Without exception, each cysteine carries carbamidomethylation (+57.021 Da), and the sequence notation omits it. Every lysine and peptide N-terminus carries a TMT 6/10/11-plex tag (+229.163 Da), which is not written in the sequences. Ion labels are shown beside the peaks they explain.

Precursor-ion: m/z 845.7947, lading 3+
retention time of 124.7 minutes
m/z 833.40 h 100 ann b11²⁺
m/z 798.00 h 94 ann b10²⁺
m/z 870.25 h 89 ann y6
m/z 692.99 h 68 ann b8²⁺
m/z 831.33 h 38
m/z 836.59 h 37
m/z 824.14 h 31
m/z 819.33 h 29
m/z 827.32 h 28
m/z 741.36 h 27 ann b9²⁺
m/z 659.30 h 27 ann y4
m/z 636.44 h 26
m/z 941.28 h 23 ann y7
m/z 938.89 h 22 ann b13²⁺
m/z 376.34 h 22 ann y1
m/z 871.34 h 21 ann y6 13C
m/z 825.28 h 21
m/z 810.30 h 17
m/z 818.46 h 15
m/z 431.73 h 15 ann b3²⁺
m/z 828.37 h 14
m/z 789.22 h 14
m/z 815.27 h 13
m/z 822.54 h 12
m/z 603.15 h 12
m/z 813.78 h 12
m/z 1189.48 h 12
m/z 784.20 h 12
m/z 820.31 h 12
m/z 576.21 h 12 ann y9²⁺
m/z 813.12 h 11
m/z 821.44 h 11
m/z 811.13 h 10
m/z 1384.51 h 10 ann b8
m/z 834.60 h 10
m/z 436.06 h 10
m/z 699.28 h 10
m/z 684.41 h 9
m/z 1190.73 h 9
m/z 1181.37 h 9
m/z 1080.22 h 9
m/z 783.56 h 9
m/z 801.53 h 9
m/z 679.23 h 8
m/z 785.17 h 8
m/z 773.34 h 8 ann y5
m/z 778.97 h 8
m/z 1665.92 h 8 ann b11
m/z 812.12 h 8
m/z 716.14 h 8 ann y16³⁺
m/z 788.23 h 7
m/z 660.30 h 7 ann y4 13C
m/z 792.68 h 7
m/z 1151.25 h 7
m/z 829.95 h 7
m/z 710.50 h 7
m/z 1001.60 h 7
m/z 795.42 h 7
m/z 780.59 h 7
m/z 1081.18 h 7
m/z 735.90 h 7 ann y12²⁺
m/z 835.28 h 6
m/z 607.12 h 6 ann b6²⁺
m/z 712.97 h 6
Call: CKDGFFGNPLAPNPADK (confidence 0.99)
Precursor mass error: +2.5 ppm | Share of listed intensity explained: 50% | Bond coverage: 11 of 16 | Protein: Laminin subunit gamma-1 (LAMC1, P11047) | Position in protein: 864-880 | Organism: Homo sapiens | Neutral mass: 2534.362 Da

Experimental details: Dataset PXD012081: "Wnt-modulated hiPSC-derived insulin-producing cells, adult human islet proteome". Origin (species): Homo sapiens. Recorded for this sample: run type: fraction series; material: hiPSC-derived pancreatic endocrine cells and adult pancreatic islets (mixed in TMT pool); extract: basic pH reversed-phase peptide fraction. The peptides result from digestion with trypsin. The spectra come from Orbitrap Fusion, and fragmentation was by CID. Expect fragment mass errors of up to 0.5 m/z.